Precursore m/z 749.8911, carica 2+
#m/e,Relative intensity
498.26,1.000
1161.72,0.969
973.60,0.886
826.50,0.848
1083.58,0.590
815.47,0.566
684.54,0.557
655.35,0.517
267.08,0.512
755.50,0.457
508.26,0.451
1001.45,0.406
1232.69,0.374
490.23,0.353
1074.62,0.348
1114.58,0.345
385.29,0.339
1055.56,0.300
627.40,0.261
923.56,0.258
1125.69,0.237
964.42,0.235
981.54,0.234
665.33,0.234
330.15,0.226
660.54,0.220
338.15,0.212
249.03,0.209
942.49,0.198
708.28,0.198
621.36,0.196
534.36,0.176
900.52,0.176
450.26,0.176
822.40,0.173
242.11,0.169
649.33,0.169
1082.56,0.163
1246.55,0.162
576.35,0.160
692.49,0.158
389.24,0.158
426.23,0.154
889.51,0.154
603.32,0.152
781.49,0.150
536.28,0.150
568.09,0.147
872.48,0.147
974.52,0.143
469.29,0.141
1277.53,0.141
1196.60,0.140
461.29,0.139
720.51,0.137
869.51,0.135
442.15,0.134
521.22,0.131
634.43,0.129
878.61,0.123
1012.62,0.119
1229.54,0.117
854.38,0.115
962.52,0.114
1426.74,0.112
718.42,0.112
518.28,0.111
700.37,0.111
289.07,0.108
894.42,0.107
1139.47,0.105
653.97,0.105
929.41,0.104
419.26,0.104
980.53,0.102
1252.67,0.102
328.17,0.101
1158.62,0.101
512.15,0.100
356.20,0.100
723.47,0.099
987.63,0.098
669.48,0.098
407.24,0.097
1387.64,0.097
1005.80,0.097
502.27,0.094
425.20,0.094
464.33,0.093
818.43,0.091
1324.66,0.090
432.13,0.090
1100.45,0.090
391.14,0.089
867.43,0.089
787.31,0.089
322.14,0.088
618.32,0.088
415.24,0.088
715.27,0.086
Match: (+42.01)-SHASTFAAGELPIR
Confidence: very high, 99%
Modifications: acetylation on the N-terminus | Molecular formula: C66H103N19O21 | Calculated mass: 1497.7576 Da | Mass error: +6.7 ppm | Matched intensity: 47% | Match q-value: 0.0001 | Order not shown by the fragments: S1-H2, P12-I13
Marked peaks: 249.03 = b2-18, 267.08 = b2, 338.15 = b3, 385.29 = y3, 407.24 = b4-18, 425.20 = b4, 498.26 = y4 or a5, 508.26 = b5-18, 627.40 = y5, 655.35 = b6-18, 684.54 = y6, 755.50 = y7, 815.47 = b8, 826.50 = y8, 854.38 = b9-18, 872.48 = b9, 973.60 = y9, 974.52 = y9 M+1, 1001.45 = b10, 1074.62 = y10, 1114.58 = b11, 1161.72 = y11, 1232.69 = y12, 1324.66 = b13

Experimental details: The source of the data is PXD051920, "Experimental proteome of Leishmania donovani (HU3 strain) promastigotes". Species sampled: Leishmania donovani. Conditions of this sample: strain: HU3; material: promastigote cells; time: mid-logarithmic growth phase; medium: RPMI with 10% fetal bovine serum and hemin. Proteolysis: trypsin. MS used: LTQ Orbitrap Velos. The fragment scans are low resolution (about ±0.5 m/z).